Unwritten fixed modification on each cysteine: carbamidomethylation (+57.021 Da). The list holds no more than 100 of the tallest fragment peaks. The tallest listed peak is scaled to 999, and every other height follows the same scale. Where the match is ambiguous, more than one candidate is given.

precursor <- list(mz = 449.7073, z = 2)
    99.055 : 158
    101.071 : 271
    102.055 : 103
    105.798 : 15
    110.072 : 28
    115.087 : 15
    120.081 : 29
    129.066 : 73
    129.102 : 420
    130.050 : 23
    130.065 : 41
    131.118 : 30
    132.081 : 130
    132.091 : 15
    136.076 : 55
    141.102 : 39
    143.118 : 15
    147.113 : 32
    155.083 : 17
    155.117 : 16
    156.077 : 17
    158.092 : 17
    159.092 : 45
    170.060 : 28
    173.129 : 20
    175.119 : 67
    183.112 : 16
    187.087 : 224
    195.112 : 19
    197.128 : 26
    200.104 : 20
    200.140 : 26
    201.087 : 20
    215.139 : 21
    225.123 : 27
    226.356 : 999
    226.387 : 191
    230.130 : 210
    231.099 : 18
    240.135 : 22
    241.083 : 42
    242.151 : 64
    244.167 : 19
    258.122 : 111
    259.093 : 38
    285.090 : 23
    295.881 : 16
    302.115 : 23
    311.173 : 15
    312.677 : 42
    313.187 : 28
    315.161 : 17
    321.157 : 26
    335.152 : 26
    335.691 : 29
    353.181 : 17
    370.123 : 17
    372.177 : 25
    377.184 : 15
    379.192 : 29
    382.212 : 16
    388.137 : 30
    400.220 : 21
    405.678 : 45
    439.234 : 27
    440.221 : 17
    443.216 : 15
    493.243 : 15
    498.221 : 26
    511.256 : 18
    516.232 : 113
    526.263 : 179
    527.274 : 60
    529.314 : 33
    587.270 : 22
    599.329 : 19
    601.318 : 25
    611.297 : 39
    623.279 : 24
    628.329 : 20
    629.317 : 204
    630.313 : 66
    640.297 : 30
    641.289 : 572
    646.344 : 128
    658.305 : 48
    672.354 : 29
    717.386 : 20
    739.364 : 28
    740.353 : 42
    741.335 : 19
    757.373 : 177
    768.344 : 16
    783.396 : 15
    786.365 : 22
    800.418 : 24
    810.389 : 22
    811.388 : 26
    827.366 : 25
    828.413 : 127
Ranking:
1. AWDSTYR (98%)
Elemental formula: C40H55N11O13
Theoretical neutral mass: 897.3981 Da
Precursor mass error: +2.2 ppm
Explained intensity: 21%
Bond coverage: 5 of 6
Cleavage: one end was not made by the enzyme
Order not shown by the fragments: T5-Y6
Fragment ions: 641.289 (y5), 230.130 (a2), 526.263 (y4), 258.122 (b2), 175.119 (y1), 136.076 (Imm-Y), 405.678 (y6-NH3 2+), 159.092 (Imm-W), 439.234 (y3), 321.157 (y2-NH3), 827.366 (y6), 623.279 (y5-H2O), 158.092 (y1-NH3)

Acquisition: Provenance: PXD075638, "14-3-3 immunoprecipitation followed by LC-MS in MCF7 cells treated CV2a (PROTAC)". The sample derives from Homo sapiens. The sample: strain: MCF7; material: cells; extract: pan-14-3-3 immunoprecipitation. Proteolytic enzyme: trypsin. Setup: Orbitrap Exploris 480, HCD.